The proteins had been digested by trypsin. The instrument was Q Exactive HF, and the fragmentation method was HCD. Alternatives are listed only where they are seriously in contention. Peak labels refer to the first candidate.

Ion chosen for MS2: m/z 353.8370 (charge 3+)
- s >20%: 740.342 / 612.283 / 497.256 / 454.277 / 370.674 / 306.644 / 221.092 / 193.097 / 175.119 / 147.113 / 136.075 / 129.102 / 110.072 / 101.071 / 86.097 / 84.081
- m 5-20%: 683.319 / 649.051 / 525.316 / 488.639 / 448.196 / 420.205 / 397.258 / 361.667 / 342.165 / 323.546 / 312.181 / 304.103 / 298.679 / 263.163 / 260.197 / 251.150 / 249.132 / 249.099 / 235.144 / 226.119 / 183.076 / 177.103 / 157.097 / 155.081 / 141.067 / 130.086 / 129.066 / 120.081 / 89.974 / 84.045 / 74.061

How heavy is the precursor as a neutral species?
1058.489 Da [(m/z − 1.00728) × 3].

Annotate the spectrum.
immonium Q-NH3 (84.045), immonium Q (101.071), immonium H (110.072), internal GA (129.066), internal VG-CO (129.102), immonium Y (136.075), internal VG (157.097), y1 (175.119), a2 (193.097), b2 (221.092), y4^2 (249.132), y5^2 (306.644), y2 (312.181), y6^2 (342.165), y7-H2O^2 (361.667), y7^2 (370.674), y8^2 (420.205), y4 (497.256), y5 (612.283), y6 (683.319), y7 (740.342)

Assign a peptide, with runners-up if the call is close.
GYVGADGQHR - 0.99